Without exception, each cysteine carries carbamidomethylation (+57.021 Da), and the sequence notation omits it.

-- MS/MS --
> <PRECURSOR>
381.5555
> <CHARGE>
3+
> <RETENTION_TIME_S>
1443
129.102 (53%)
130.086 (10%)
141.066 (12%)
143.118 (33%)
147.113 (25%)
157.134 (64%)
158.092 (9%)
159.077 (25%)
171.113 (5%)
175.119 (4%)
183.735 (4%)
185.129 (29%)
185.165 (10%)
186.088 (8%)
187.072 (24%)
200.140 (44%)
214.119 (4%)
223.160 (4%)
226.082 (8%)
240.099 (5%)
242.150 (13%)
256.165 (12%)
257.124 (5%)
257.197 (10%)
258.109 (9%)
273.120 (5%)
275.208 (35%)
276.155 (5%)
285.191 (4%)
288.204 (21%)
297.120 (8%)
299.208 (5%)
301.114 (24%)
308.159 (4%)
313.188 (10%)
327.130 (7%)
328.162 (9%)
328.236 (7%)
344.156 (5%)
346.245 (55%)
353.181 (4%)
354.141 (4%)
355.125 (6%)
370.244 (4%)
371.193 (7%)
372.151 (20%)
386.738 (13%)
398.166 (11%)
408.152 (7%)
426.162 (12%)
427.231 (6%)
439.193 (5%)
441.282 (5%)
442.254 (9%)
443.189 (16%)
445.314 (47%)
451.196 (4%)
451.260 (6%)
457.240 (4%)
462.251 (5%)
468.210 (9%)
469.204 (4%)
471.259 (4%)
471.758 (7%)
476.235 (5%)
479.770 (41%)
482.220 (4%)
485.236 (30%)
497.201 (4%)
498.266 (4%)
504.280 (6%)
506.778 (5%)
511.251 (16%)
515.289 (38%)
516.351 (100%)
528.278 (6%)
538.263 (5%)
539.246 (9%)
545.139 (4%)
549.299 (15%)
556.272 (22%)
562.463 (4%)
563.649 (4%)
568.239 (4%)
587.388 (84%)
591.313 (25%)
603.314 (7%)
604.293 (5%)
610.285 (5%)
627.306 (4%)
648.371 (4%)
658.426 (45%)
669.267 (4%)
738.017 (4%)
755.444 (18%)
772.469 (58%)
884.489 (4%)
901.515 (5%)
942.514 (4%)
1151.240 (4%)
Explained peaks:
m/z 147.113: y1
m/z 275.208: y2
m/z 346.245: y3
m/z 445.314: y4
m/z 223.160: y4++
m/z 516.351: y5
m/z 587.388: y6
m/z 658.426: y7
m/z 772.469: y8
m/z 386.738: y8++
m/z 901.515: y9
m/z 451.260: y9++
m/z 479.770: y10++
m/z 515.289: y11++
m/z 185.129: b2
m/z 242.150: b3
m/z 371.193: b4
m/z 485.236: b5
m/z 556.272: b6
m/z 627.306: b7
m/z 129.102: y1-H2O
m/z 130.086: y1-NH3
m/z 257.197: y2-H2O
m/z 328.236: y3-H2O
m/z 755.444: y8-NH3
m/z 884.489: y9-NH3
m/z 442.254: y9-H2O++
m/z 471.259: y10-NH3++
m/z 506.778: y11-NH3++
m/z 353.181: b4-H2O
m/z 468.210: b5-NH3
m/z 538.263: b6-H2O
m/z 539.246: b6-NH3
m/z 610.285: b7-NH3
m/z 157.134: a2
m/z 457.240: a5
m/z 528.278: a6
m/z 143.118: int AV-CO
m/z 158.092: int NA-CO
m/z 159.077: int GE-CO
m/z 171.113: int AV
m/z 186.088: int NA
m/z 187.072: int GE
m/z 200.140: int AK
m/z 214.119: int AAA
m/z 240.099: int AGE-H2O
m/z 257.124: int NAA
m/z 258.109: int AGE
m/z 299.208: int VAK
m/z 301.114: int GEN
m/z 313.188: int AAAV
m/z 328.162: int NAAA
m/z 370.244: int AVAK
m/z 372.151: int AGEN
Putative peptide: LAGENAAAVAKK, probability 0.99
Mass error: -0.7 ppm | Explained intensity: 77% | Bond coverage: 11 of 11 | Species: Dehalococcoides mccartyi

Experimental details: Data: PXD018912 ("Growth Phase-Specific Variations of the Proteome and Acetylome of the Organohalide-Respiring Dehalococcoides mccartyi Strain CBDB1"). Derived from Dehalococcoides mccartyi CBDB1. Sample conditions: strain: CBDB1; material: cells; medium: carbonate-buffered synthetic medium with acetate, hydrogen and 1,2,3-trichlorobenzene. Peptides were generated by digestion with trypsin.